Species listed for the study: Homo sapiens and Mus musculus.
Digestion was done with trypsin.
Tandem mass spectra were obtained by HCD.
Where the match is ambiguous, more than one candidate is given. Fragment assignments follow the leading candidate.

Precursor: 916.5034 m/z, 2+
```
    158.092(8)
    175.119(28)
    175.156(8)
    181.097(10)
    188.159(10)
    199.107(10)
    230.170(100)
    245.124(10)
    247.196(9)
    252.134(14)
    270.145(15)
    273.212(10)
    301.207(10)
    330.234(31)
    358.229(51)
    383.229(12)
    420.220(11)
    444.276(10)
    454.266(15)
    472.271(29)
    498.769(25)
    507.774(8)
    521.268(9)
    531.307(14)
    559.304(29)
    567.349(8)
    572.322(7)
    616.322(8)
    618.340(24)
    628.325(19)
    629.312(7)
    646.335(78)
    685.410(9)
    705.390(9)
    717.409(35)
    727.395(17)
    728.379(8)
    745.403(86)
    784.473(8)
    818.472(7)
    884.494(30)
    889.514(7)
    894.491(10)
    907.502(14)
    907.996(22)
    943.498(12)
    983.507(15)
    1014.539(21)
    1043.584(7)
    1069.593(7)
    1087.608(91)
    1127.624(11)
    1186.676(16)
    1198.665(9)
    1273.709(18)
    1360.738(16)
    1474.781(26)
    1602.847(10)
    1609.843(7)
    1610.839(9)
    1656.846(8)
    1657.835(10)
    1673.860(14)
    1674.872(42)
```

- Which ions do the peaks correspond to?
  y1-NH3: 158.092
y1: 175.119
int PT-H2O: 181.097
int PT: 199.107
cleaved tag: 230.170
y2-NH3: 245.124
int PTA-H2O: 252.134
int PTA: 270.145
a1: 330.234
b1: 358.229
int PTAL: 383.229
y4: 420.220
a2: 444.276
int PTALA: 454.266
b2: 472.271
y5: 521.268
a3: 531.307
b3: 559.304
int PTALAL: 567.349
a4: 618.340
b4-H2O: 628.325
b4-NH3: 629.312
b4: 646.335
y7: 705.390
a5: 717.409
b5-H2O: 727.395
b5-NH3: 728.379
b5: 745.403
y8: 818.472
y9: 889.514
p-H2O^2+: 907.502
p-NH3^2+: 907.996
b7: 943.498
b8: 1014.539
y11-H2O: 1069.593
y11: 1087.608
b9: 1127.624
y12: 1186.676
b10: 1198.665
y13: 1273.709
y14: 1360.738
y15: 1474.781

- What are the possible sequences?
  (tmt)-QNSSVPTALALTSASR
Estimated probability: 99%

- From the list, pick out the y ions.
  y1, y4, y5, y7, y8, y9, y11, y12, y13, y14 and y15.

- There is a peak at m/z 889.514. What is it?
  The ion at m/z 889.514 is y9, corresponding to the last 9 residues (ALALTSASR), charge 1+.

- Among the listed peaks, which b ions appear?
  b1, b2, b3, b4, b5, b7, b8, b9 and b10.